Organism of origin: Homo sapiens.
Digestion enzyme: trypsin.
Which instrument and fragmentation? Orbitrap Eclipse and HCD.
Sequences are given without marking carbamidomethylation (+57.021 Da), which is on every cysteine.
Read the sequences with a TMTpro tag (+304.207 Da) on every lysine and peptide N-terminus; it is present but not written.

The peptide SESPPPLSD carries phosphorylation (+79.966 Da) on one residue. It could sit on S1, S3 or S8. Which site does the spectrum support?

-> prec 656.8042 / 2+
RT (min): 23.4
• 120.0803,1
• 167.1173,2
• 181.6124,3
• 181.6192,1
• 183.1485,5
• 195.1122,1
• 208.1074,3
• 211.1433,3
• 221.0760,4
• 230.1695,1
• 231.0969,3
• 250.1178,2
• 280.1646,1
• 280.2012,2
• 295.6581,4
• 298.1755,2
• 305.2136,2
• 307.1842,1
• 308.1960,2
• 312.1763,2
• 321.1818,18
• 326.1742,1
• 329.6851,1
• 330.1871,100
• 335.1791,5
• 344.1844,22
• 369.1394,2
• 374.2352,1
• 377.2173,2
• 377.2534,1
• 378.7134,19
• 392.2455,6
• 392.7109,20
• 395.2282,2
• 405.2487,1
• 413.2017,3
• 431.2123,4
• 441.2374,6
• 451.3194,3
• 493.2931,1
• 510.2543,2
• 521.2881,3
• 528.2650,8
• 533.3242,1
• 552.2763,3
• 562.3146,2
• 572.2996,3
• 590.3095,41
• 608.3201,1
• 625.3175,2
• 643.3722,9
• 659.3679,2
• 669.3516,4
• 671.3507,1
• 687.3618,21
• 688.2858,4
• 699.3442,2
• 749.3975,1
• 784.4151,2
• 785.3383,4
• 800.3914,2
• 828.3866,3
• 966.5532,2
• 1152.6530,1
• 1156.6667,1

S3 is the site: SES[Phospho]PPPLSD. S3, not S1, is consistent with b1+ at 392.2455 and b2+ at 521.2881. Evidence: y2+ at 221.0760, y5+ at 528.2650 and b3+ at 688.2858. Fits S3. Does not fit S8.

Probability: 0.99
Fragment assignments:
| m/z | ion |
|---|---|
| 221.0760 | y2+ |
| 280.1646 | internal PLS-H2O |
| 298.1755 | internal PLS |
| 305.2136 | intact tag |
| 308.1960 | internal PPL |
| 392.2455 | b1+ |
| 395.2282 | internal PPLS |
| 405.2487 | internal PPPL |
| 413.2017 | y4-H2O+ |
| 431.2123 | y4+ |
| 493.2931 | a2+ |
| 510.2543 | y5-H2O+ |
| 521.2881 | b2+ |
| 528.2650 | y5+ |
| 590.3095 | b3-H3PO4+ |
| 625.3175 | y6+ |
| 687.3618 | b4-H3PO4+ |
| 688.2858 | b3+ |
| 784.4151 | b5-H3PO4+ |
| 785.3383 | b4+ |